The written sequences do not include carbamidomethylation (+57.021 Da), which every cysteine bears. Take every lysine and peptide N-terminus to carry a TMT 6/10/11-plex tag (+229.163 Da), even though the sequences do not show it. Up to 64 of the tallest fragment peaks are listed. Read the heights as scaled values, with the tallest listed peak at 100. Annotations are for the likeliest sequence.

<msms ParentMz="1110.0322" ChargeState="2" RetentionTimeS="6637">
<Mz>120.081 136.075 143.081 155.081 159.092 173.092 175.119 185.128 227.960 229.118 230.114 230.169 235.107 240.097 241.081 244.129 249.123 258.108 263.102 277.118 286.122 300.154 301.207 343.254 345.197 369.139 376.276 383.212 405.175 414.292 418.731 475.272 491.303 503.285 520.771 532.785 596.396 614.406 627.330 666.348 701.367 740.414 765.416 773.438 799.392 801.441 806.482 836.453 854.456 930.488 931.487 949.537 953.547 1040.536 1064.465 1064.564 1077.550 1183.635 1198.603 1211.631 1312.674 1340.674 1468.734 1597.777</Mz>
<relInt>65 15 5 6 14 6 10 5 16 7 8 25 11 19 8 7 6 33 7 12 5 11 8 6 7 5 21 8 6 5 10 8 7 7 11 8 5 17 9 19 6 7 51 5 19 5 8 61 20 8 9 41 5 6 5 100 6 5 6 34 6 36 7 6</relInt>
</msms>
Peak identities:
* 343.254 = b1 +L
* 503.285 = b2 +C
* 666.348 = b3 +Y
* 765.416 = b4 +V
* 836.453 = b5 +A
* 949.537 = b6 +L
* 1064.564 = b7 +D
* 1211.631 = b8 +F
* 1340.674 = b9 +E
* 1468.734 = b10 +Q
* 1597.777 = b11 +E
* 230.114 = y3-H2O
* 1183.635 = a8
* 1312.674 = a9
* 143.081 = internal-AA
* 155.081 = internal-AT-H2O
* 173.092 = internal-AT
* 185.128 = internal-AL
* 229.118 = internal-LD
* 235.107 = internal-DF-CO
* 240.097 = internal-EQ-H2O
* 244.129 = internal-ATA
* 249.123 = internal-FE-CO
* 258.108 = internal-EQ
* 263.102 = internal-DF
* 277.118 = internal-FE
* 300.154 = internal-ALD
* 405.175 = internal-FEQ
* 120.081 = imm. F
* 136.075 = imm. Y
* 230.169 = intact tag
Shortlist:
* LCYVALDFEQEMATAAAS, probability 99%
Chemical formula: C94[13C]4H152N21[15N]O32S2
Calculated monoisotopic mass: 2218.0489 Da
Explained intensity: 68%
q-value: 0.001
Termini: one end was not made by the enzyme
Order taken from the database: M12-S18

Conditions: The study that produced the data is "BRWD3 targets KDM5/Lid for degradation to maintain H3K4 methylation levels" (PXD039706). organism=Drosophila melanogaster. Conditions of this sample: material: embryos; time: 18-24 h after egg laying; extract: anti-HA immunoprecipitation; mixed conditions: BRWD3-HA IP and Oregon-R control IP, 3 replicates each. Enzymatic digestion was performed using trypsin. Acquisition: HCD on Orbitrap Fusion.